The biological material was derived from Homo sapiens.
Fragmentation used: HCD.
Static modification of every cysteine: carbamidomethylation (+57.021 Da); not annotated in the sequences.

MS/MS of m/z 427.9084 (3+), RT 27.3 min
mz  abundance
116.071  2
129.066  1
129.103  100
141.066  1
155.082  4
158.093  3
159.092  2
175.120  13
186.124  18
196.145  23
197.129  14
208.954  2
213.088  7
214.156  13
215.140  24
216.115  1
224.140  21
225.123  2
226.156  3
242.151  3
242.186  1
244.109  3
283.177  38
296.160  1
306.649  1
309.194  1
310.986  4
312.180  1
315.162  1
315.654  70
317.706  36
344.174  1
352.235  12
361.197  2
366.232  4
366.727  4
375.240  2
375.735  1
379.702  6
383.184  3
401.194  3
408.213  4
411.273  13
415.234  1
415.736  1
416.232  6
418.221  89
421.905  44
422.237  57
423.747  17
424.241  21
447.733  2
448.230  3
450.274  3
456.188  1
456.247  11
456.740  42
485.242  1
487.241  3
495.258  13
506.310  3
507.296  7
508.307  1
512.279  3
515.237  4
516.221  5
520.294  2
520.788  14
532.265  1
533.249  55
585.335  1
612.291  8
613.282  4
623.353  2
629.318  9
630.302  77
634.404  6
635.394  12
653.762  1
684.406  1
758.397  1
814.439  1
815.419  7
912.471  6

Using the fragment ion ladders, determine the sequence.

For the precursor at m/z 427.9084 in charge state 3+, the neutral mass is 1280.703 Da.

y series, read from the C-terminus, beginning at water plus a proton (19.018):
y1 175.120: +156.102 = R
y2 361.197: +186.077 = W
y3 418.221: +57.024 = G
y4 533.249: +115.028 = a mass that would fit D
y5 630.302: +97.053 = P
y6 758.397: +128.095 = K
y7 815.419: +57.022 = G
y8 912.471: +97.052 = P
From the last y ion to the whole peptide (MH+): 369.24 = a stretch of undetermined residues

From these steps alone: (369.24 Da)PGKP(115.028 Da)GWR.

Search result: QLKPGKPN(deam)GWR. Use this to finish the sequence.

369.24 Da is QLK, whose residues add up to 369.238.
115.028 Da is N(deam), whose residues add up to 115.027.
The whole peptide comes to 1280.699 Da, against 1280.703 measured.

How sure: 0.99
Peak identities: y3 418.221, y5 630.302, y5²⁺ 315.654, p-NH3³⁺ 422.237, y4 533.249, p-H2O³⁺ 421.905, y8²⁺ 456.740, internal KPG 283.177, b6-H2O²⁺ 317.706, b8-NH3²⁺ 424.241, b2-H2O 224.140, internal GK 186.124, b8-H2O²⁺ 423.747, y9²⁺ 520.788, y1 175.120, a2 214.156, internal KPGK 411.273, internal PGKPN(deam) 495.258, b3-H2O 352.235, b6-NH3 635.394, b5-NH3 507.296, internal PN(deam) 213.088, y7 815.419, y8 912.471, b6-H2O 634.404, y6²⁺ 379.702, y4-NH3 516.221, b7-NH3²⁺ 366.727, b7-H2O²⁺ 366.232, y7²⁺ 408.213, y4-H2O 515.237, internal PG 155.082, b5-H2O 506.310, internal GW 244.109, y8-NH3²⁺ 448.230, y1-NH3 158.093, y9-NH3²⁺ 512.279, b2 242.151, internal KP 226.156, b4-NH3 450.274, y3-NH3 401.194, immonium W 159.092, b7²⁺ 375.240, y2 361.197, b2-NH3 225.123, internal LK 242.186, y2-NH3 344.174, internal GW-CO 216.115, y6 758.397, internal PN(deam)GW 456.188